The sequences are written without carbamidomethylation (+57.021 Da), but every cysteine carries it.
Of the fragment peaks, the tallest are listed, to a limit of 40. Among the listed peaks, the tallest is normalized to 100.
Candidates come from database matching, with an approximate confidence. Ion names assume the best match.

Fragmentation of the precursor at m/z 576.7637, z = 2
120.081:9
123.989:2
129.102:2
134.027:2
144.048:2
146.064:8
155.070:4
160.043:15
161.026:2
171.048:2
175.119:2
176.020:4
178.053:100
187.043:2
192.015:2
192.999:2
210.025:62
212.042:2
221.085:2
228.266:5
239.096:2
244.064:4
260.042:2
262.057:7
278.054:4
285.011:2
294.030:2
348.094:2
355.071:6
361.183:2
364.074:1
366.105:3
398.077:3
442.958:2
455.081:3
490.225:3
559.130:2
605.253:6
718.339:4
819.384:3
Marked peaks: y(1) +R 175.119, y(3) +GE 361.183, y(4) +E 490.225, y(5) +D 605.253, y(6) +L 718.339, y(7) +T 819.384, imm. F 120.081
Best match: EGFTLDEGER - 90%
Modified residues: none | Molecular formula: C48H73N13O20 | Monoisotopic mass: 1151.5095 Da | Bond coverage: 6 of 9 | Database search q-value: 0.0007 | Precursor neutral mass: 1151.513 Da

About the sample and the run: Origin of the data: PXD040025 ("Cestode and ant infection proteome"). Organism: Temnothorax nylanderi. Protease used: trypsin. Acquired on Q Exactive HF with HCD.